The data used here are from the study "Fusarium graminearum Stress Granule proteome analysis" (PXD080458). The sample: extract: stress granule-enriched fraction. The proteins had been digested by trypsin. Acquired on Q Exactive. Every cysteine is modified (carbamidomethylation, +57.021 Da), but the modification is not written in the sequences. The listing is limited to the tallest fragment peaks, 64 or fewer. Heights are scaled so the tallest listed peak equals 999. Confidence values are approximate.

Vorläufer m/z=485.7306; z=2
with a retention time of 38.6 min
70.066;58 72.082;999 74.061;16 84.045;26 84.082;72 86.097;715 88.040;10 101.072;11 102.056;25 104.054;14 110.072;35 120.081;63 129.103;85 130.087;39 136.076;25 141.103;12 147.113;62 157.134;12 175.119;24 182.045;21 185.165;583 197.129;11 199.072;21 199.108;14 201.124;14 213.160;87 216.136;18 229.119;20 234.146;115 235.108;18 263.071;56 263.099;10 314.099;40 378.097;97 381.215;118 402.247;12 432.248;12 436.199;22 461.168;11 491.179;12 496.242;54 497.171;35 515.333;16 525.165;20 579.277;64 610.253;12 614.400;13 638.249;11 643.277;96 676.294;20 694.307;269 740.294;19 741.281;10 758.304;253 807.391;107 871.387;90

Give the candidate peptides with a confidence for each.
VLDM(ox)DFSK (0.99)

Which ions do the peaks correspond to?
72.08,imm(V)
84.08,imm(K-NH3)
86.10,imm(L/I)
88.04,imm(D)
104.05,imm(M)
120.08,imm(F)
129.10,y1-H2O
130.09,y1-NH3
147.11,y1
185.17,a2
201.12,int LD-CO
213.16,b2
216.14,y2-H2O
229.12,int LD
234.15,y2
235.11,int FS
263.07,int DM(ox)
378.10,int DM(ox)D
381.22,y3
436.20,y7++
491.18,int LDM(ox)D
496.24,y4
497.17,int M(ox)DFS
525.17,int DM(ox)DF
579.28,y5-CH4SO
643.28,y5
694.31,y6-CH4SO
740.29,y6-H2O
741.28,y6-NH3
758.30,y6
807.39,y7-CH4SO
871.39,y7

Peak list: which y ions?
y1, y2, y3, y4, y5, y6 and y7.